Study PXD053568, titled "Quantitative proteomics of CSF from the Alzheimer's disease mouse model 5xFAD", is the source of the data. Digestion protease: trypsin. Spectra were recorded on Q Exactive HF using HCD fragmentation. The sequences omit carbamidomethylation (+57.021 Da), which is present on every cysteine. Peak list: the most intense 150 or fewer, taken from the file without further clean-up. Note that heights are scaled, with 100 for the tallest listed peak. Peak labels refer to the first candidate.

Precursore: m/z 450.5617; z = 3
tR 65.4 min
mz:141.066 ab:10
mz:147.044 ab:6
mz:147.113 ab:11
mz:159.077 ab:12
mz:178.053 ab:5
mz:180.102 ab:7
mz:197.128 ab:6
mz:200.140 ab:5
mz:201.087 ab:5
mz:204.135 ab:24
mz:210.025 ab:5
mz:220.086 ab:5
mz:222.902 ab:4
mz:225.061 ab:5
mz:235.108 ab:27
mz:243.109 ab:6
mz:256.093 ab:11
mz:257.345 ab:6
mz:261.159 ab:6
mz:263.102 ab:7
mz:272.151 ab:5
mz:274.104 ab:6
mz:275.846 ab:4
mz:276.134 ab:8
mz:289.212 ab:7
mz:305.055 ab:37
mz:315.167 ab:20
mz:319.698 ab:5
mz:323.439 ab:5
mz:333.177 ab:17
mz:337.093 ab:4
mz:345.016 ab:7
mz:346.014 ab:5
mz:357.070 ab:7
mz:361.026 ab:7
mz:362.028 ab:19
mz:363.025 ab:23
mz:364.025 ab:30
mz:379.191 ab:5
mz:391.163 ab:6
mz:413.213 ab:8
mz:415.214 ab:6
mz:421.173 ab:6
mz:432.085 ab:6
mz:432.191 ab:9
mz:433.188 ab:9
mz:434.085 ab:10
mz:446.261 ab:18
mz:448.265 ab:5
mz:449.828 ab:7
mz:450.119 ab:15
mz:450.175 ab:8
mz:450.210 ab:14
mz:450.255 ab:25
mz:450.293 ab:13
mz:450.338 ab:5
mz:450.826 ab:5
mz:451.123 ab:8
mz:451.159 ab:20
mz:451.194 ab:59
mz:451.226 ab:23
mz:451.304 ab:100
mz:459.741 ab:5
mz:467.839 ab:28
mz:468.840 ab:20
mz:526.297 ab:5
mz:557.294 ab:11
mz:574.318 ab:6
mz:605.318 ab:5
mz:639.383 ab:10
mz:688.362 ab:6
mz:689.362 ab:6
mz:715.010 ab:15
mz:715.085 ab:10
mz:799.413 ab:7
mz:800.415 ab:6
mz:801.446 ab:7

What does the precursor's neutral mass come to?
The value is 1348.663 Da, the product of (m/z − 1.00728) and 3.

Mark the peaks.
b2-H2O	141.066
y1	147.113
b2	159.077
y2	204.135
b3-H2O	256.093
b3	274.104
y3-H2O	315.167
y3	333.177
int DFQ	391.163
b4	421.173
y4	446.261
y5-NH3	557.294
y5	574.318
y6	688.362
y6 M+1	689.362
y7	801.446

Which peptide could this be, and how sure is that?
1. GTDFQLNQLEGK, probability 99%

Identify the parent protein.
Serotransferrin (Tf, Q921I1), residues 123 to 134 (not unique: other genes encoding it, 1).

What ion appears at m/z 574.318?
The m/z 574.318 peak is y5, meaning the last 5 residues (QLEGK), charge 1+.